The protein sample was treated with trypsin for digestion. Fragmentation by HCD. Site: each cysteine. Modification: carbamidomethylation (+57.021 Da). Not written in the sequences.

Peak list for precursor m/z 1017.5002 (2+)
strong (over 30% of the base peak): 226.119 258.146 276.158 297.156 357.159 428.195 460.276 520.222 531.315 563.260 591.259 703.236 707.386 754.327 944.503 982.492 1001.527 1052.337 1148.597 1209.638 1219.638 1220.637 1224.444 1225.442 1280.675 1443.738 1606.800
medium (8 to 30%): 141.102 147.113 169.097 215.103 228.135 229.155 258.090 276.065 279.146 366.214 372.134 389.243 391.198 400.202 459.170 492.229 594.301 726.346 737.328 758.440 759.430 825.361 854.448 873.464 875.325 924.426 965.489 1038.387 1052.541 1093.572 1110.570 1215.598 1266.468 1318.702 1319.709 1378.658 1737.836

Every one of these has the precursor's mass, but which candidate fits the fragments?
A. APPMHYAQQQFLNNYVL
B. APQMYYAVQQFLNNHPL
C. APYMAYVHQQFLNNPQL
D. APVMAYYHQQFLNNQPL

APQMYYAVQQFLNNHPL, candidate B. Matched b and y ion counts: 1 for A, 18 for B, 1 for C and 2 for D.

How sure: very strong, 99%
Explained peaks: a2 (141.102), b2 (169.097), y2 (229.155), b3-H2O (279.146), b3 (297.156), internal PQM (357.159), y3 (366.214), a4 (400.202), b4 (428.195), internal PQMY (520.222), b5 (591.259), y5 (594.301), y6 (707.386), b6 (754.327), b7 (825.361), y7 (854.448), b8 (924.426), y8-NH3 (965.489), y9 (1110.570), y10 (1209.638), y11 (1280.675), y12 (1443.738), y13 (1606.800), y14 (1737.836)